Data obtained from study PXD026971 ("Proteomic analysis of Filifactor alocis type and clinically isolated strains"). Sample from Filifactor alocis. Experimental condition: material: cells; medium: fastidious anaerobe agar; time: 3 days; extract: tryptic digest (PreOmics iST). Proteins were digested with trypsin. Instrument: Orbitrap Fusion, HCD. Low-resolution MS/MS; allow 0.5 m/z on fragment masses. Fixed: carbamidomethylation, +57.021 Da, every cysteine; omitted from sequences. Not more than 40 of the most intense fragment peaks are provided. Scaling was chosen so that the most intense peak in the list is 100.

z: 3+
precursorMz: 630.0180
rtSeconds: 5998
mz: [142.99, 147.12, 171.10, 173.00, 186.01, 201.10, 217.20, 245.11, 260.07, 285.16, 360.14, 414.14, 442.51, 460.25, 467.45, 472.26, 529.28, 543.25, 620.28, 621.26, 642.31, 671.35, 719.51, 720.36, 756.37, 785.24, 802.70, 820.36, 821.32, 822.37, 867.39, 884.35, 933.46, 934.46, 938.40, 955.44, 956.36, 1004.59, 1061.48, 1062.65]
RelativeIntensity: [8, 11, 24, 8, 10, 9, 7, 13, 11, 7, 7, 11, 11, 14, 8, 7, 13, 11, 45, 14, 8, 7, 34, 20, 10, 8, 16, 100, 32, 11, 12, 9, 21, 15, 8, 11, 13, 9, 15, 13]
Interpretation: VANPFINAGALTVCSLLK
Certainty: very strong, 99%
Modified residues: only the fixed ones
Error: +1.8 ppm
Cleavages seen: 14 of 17
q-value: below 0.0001
Protein: Glutaminase (glsA, D6GSL0)
Location: 112-129
Taxon: Filifactor alocis
Observed mass: 1887.032 Da
Ions assigned:
* 142.99 = a2 or b3²⁺
* 147.12 = y1
* 171.10 = b2
* 260.07 = y2
* 285.16 = b3
* 360.14 = y6²⁺
* 414.14 = b8²⁺
* 460.25 = y4
* 467.45 = y8²⁺
* 529.28 = b5
* 620.28 = y5
* 621.26 = y5 M+1
* 642.31 = b6
* 671.35 = y13-H2O²⁺
* 719.51 = y6
* 720.36 = y6 M+1
* 756.37 = b7
* 802.70 = y15²⁺
* 820.36 = y7
* 821.32 = y7 M+1
* 867.39 = b9-NH3
* 884.35 = b9
* 933.46 = y8
* 934.46 = y8 M+1
* 938.40 = b10-NH3
* 955.44 = b10
* 1004.59 = y9
* 1061.48 = y10